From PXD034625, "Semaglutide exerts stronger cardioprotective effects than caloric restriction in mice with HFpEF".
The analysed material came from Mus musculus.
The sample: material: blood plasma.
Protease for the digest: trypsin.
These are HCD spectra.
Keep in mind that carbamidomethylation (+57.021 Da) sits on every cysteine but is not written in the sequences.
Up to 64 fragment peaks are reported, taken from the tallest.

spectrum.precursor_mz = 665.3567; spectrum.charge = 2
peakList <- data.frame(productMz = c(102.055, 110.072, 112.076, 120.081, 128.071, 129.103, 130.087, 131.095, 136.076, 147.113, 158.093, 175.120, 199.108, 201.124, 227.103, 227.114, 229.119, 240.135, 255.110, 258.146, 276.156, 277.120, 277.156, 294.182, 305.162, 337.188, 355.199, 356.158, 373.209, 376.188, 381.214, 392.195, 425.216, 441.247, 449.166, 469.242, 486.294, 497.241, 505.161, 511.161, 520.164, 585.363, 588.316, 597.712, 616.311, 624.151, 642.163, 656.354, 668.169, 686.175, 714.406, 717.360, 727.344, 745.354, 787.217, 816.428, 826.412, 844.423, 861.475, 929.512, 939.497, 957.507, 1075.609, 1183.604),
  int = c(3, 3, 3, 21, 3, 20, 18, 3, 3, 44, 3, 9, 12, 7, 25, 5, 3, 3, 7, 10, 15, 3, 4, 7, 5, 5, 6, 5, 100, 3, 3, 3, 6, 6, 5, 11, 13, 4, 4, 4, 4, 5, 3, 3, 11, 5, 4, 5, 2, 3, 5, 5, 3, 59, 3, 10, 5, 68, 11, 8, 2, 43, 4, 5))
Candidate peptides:
#1 H[+15.9949]TTIFEVLPEK [65%]
Measured neutral mass: 1328.699 Da
Fragment annotation:
immonium E: 102.055
immonium H: 110.072
immonium F: 120.081
y1-H2O: 129.103
y1-NH3: 130.087
y1: 147.113
int PE-CO: 199.108
int EV-CO: 201.124
int PE: 227.103
a2: 227.114
int EV: 229.119
b2: 255.110
y2-H2O: 258.146
y2: 276.156
int FE: 277.120
y3-H2O: 355.199
b3: 356.158
y3: 373.209
int FEV: 376.188
a4: 441.247
b4: 469.242
y4: 486.294
y5: 585.363
a5: 588.316
b5: 616.311
parent-H2O 2+: 656.354
y6: 714.406
a6: 717.360
b6-H2O: 727.344
b6: 745.354
a7: 816.428
b7-H2O: 826.412
b7: 844.423
y7: 861.475
a8: 929.512
b8-H2O: 939.497
b8: 957.507
y9: 1075.609
b10: 1183.604